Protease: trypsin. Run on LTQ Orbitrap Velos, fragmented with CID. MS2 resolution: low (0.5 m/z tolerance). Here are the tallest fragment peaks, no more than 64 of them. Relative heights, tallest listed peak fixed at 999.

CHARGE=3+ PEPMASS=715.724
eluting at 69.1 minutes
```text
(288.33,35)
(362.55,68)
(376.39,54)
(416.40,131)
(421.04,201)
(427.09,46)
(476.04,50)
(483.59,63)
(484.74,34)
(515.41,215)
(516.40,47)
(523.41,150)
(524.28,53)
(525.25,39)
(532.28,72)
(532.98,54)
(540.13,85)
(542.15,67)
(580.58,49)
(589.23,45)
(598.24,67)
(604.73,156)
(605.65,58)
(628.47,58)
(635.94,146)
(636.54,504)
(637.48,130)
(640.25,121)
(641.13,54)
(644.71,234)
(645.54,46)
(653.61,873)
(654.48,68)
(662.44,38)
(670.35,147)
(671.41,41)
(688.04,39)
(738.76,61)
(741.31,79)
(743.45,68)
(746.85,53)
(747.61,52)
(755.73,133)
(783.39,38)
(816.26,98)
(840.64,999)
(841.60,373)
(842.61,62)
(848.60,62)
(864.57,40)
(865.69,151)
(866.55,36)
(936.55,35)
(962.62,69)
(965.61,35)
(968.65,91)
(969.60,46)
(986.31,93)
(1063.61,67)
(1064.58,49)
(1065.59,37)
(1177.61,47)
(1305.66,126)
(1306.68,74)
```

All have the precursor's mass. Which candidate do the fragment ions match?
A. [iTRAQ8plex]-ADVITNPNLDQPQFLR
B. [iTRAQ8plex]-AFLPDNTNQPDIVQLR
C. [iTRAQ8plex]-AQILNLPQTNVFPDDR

Choose B, [iTRAQ8plex]-AFLPDNTNQPDIVQLR. How many b and y ions does each candidate match? 3 for A, 19 for B and 1 for C.

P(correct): 99%
Marked peaks: 288.33 -> y2, 376.39 -> b1, 416.40 -> y3, 421.04 -> y7 2+, 515.41 -> y4, 516.40 -> y4 isotope, 523.41 -> b2, 524.28 -> b2 isotope, 628.47 -> y5, 636.54 -> b3, 637.48 -> b3 isotope, 644.71 -> b9-H2O 2+, 653.61 -> b9 2+, 743.45 -> y6, 755.73 -> y13 2+, 816.26 -> b12 2+, 840.64 -> y7, 841.60 -> y7 isotope, 848.60 -> b5, 865.69 -> b13 2+, 962.62 -> b6, 968.65 -> y8, 969.60 -> y8 isotope, 986.31 -> b15 2+, 1063.61 -> b7, 1064.58 -> b7 isotope, 1177.61 -> b8, 1305.66 -> b9, 1306.68 -> b9 isotope